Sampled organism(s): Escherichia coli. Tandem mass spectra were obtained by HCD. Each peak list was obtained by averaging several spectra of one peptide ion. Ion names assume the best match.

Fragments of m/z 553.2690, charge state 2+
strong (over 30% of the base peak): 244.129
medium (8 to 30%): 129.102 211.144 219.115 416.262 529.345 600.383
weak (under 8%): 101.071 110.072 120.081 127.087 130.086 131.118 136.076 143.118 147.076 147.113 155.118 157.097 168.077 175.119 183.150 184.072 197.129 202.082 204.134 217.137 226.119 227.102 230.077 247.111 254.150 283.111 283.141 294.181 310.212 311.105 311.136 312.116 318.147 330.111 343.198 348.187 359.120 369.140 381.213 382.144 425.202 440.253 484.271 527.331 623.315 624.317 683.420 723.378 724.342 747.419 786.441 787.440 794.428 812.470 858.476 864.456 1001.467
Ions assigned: y1 +R at 175.119 | y4 +GAL at 416.262 | y5 +L at 529.345 | y6 +A at 600.383 | y7 +M[+15.9949] at 747.419 | b2 +ND at 230.077 | b3 +E at 359.120 | y7-CH4SO at 683.420 | y8-CH4SO at 812.470 | a2 at 202.082
Top candidate: NDEM[+15.9949]ALGALR (99%)
Mods: oxidation on M4
Formula: C44H76N14O17S
Theoretical neutral mass: 1104.5234 Da
Backbone bonds with an ion: 6 of 9
Order not shown by the fragments: N1-D2, G7-L9